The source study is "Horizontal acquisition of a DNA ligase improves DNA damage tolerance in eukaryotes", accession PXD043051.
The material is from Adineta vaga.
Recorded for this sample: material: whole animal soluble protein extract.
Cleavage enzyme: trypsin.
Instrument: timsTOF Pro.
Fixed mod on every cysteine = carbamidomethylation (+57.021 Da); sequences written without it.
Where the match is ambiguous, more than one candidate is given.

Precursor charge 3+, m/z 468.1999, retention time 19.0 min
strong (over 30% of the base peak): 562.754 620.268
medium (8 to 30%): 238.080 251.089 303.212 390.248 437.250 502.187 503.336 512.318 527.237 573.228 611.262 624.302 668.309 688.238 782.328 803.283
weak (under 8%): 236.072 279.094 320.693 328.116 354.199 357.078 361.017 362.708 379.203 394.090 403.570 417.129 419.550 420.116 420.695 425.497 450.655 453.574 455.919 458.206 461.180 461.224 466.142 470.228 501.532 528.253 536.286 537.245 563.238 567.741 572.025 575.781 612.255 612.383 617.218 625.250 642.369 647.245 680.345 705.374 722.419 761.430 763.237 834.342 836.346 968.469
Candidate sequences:
1) YDADRDDDYVR (prob. 95%)
Modifications: none
Mass error: -1.3 ppm
Share of listed intensity explained: 33%
Bond coverage: 5 of 10
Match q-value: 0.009
Measured neutral mass: 1401.578 Da
Peak identities: y10^2 (620.27) | y9^2 (562.75) | y3 (437.25) | y8^2 (527.24) | y6 (782.33) | int. DRDD (502.19) | y10-18^2 (611.26) | b2 (279.09)